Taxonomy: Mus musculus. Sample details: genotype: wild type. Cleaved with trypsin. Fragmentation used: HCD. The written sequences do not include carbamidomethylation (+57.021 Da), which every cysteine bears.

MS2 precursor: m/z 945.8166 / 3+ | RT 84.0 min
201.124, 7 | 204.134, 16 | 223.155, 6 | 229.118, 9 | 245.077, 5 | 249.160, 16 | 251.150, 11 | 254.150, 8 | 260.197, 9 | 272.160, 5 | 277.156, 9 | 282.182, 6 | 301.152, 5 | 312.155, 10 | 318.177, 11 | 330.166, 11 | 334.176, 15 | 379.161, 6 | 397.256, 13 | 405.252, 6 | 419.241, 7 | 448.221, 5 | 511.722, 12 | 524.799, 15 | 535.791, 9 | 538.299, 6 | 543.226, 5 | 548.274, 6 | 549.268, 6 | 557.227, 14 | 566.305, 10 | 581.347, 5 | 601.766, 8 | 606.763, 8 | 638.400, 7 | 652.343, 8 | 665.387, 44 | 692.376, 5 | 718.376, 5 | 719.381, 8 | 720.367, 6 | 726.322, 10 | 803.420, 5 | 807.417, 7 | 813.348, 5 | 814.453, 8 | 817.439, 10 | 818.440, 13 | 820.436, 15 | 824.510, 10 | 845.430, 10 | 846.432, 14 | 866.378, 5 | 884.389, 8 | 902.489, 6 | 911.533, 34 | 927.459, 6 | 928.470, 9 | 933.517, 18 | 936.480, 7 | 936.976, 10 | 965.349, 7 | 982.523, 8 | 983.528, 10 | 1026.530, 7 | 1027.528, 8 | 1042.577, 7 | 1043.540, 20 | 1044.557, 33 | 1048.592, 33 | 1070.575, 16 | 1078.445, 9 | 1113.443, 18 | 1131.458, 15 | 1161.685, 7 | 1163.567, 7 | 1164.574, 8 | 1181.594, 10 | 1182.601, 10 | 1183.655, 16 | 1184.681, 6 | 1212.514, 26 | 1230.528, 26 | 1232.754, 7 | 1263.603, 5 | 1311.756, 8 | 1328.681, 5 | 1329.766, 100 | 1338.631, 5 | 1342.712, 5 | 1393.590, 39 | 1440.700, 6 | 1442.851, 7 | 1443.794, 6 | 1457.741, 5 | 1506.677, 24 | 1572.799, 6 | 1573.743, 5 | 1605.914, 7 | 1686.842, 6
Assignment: VETVHCSACSVYIPALHSSVQLHLK, high
Molecular formula: C124H199N35O37S2
Explained intensity: 50%
Bonds covered: 14 of 24
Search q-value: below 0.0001
Precursor neutral mass: 2834.428 Da
Interpreted peaks:
m/z 201.12: a2
m/z 223.16: int. LH-CO
m/z 229.12: b2
m/z 249.16: int. YI-CO
m/z 251.15: int. LH
m/z 260.20: y2
m/z 277.16: int. YI
m/z 282.18: int. IPA
m/z 312.16: b3-H2O
m/z 330.17: b3
m/z 397.26: y3
m/z 419.24: int. PALH
m/z 524.80: y9(2+)
m/z 557.23: b10-H2O(2+)
m/z 581.35: y10(2+)
m/z 606.76: b11-H2O(2+)
m/z 638.40: y5
m/z 665.39: y12(2+)
m/z 726.32: b6
m/z 866.38: b8-H2O
m/z 884.39: b8
m/z 911.53: y8
m/z 1048.59: y9
m/z 1113.44: b10-H2O
m/z 1131.46: b10
m/z 1161.69: y10
m/z 1212.51: b11-H2O
m/z 1230.53: b11
m/z 1311.76: y12-H2O
m/z 1329.77: y12
m/z 1393.59: b12
m/z 1442.85: y13
m/z 1506.68: b13
m/z 1605.91: y14